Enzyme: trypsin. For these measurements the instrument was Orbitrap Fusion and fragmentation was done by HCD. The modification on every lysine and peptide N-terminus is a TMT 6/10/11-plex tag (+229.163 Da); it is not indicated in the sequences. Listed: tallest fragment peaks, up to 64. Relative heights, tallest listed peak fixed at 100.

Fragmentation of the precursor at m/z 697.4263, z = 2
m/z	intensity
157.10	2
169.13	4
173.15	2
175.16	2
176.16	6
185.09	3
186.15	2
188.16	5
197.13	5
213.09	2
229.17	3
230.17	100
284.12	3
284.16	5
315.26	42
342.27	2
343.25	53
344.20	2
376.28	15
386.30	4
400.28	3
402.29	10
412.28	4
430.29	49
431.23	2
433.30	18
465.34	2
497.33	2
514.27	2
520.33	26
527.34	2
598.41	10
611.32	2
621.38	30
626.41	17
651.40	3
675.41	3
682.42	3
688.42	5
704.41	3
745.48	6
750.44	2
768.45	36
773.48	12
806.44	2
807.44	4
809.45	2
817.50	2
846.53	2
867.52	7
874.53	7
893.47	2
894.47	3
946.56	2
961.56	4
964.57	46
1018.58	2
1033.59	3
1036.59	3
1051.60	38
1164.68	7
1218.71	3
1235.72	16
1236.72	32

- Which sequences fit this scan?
  ISPVFTSGK - confident

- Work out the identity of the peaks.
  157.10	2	int(SP-CO)
169.13	4	int(PV-CO)
173.15	2	?
175.16	2	?
176.16	6	?
185.09	3	int(SP)
186.15	2	?
188.16	5	?
197.13	5	int(PV)
213.09	2	?
229.17	3	?
230.17	100	whole tag
284.12	3	?
284.16	5	int(SPV)
315.26	42	a1
342.27	2	?
343.25	53	b1
344.20	2	int(PVF)
376.28	15	y1
386.30	4	?
400.28	3	?
402.29	10	a2
412.28	4	b2-H2O
430.29	49	b2
431.23	2	int(SPVF)
433.30	18	y2
465.34	2	?
497.33	2	?
514.27	2	?
520.33	26	y3
527.34	2	b3
598.41	10	a4
611.32	2	?
621.38	30	y4
626.41	17	b4
651.40	3	?
675.41	3	?
682.42	3	?
688.42	5	precursor-H2O^2
704.41	3	?
745.48	6	a5
750.44	2	y5-H2O
768.45	36	y5
773.48	12	b5
806.44	2	?
807.44	4	?
809.45	2	?
817.50	2	?
846.53	2	a6
867.52	7	y6
874.53	7	b6
893.47	2	?
894.47	3	?
946.56	2	y7-H2O
961.56	4	b7
964.57	46	y7
1018.58	2	b8
1033.59	3	y8-H2O
1036.59	3	?
1051.60	38	y8
1164.68	7	?
1218.71	3	?
1235.72	16	?
1236.72	32	?

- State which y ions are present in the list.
  y1, y2, y3, y4, y5, y6, y7 and y8.

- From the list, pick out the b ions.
  b1, b2, b3, b4, b5, b6, b7 and b8.

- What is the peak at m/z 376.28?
  m/z 376.28, ion y1, the last residue (K), charge 1+.

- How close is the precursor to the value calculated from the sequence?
  Theoretical m/z = 697.4264, thus error = -0.1 ppm.